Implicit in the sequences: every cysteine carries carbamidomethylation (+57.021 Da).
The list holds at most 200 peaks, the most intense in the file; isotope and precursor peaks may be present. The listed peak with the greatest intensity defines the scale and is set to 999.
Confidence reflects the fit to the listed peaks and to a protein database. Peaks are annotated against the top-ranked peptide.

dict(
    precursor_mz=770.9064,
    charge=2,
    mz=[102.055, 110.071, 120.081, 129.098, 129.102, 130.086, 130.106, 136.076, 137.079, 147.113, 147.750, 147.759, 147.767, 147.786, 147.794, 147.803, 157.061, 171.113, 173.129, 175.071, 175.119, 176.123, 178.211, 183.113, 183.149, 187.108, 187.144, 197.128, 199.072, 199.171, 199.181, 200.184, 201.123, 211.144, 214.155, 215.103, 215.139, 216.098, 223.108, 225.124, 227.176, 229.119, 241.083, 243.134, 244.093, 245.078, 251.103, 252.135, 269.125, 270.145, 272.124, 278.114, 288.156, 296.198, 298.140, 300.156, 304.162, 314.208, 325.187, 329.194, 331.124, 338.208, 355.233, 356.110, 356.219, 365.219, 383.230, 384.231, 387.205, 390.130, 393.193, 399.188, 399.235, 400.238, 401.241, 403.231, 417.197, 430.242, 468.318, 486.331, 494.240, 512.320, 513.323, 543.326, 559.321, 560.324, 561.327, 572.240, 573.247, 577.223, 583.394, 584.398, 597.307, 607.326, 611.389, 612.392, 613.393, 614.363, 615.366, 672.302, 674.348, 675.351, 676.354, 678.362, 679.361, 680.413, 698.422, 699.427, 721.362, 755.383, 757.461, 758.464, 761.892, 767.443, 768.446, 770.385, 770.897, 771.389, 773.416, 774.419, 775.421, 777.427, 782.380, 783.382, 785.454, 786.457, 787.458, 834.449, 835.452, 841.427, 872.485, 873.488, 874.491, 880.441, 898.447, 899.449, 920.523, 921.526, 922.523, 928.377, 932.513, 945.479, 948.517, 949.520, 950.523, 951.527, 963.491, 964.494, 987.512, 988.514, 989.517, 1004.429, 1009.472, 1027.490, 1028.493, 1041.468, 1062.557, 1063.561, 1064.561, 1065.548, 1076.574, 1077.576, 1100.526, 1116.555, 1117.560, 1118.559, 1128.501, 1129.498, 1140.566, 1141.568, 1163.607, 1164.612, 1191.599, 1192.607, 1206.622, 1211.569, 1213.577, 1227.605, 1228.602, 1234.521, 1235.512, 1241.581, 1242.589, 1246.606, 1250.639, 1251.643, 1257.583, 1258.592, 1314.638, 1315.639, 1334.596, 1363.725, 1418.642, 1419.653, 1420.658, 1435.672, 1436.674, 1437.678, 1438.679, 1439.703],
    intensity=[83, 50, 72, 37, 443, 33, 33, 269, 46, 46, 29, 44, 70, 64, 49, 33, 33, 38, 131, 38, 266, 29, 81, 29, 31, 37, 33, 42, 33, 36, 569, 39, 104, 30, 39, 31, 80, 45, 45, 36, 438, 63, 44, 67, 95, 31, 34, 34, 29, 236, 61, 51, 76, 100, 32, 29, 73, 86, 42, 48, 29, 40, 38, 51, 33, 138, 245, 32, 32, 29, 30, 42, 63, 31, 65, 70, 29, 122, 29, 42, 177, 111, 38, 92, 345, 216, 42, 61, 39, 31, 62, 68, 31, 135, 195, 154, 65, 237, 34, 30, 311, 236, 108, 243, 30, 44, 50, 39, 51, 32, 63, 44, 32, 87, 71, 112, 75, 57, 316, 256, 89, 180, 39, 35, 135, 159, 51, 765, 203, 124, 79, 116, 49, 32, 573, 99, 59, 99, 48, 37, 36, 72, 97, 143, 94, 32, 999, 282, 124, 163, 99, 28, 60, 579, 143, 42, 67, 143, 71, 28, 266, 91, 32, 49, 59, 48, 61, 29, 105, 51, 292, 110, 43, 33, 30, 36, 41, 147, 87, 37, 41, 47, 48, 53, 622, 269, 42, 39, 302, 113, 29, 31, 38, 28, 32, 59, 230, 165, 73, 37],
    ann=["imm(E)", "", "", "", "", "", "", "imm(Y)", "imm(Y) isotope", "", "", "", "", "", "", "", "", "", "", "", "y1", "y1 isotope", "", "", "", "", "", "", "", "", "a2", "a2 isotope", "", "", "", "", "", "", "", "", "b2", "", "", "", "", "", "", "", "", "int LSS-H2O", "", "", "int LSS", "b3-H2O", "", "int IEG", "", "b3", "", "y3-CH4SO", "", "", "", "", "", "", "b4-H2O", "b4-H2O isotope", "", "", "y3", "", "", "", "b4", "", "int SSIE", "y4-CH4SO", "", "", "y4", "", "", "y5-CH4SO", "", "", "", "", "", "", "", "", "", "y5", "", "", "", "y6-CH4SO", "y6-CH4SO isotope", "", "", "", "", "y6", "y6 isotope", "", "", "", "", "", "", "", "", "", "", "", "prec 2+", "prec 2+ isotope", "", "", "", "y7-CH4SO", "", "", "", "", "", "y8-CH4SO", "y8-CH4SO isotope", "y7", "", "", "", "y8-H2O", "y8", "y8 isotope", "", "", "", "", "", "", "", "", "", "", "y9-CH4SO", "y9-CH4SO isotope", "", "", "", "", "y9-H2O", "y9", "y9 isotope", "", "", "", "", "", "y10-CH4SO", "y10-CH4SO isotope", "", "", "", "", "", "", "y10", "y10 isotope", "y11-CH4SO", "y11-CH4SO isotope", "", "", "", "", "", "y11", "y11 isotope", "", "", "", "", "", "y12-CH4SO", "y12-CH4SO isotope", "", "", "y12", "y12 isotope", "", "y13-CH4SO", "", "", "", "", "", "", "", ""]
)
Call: LLSSIEGYAITAM[Oxidation]R
Conf.: secure
Could also be: none close
Modified residues: oxidation on M13 | Elemental formula: C67H113N17O22S | Precursor error: +1.0 ppm | Cleavages seen: 11 of 13 | Observed mass: 1539.798 Da

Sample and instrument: Derived from Borreliella burgdorferi. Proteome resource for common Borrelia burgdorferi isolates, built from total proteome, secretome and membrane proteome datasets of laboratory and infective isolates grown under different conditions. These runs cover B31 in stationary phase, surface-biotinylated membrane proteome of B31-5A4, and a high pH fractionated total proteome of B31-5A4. Recorded for this sample: run type: fraction series; strain: B31-5A4; extract: total proteome, high pH reversed-phase fractionation; fraction: fraction 10.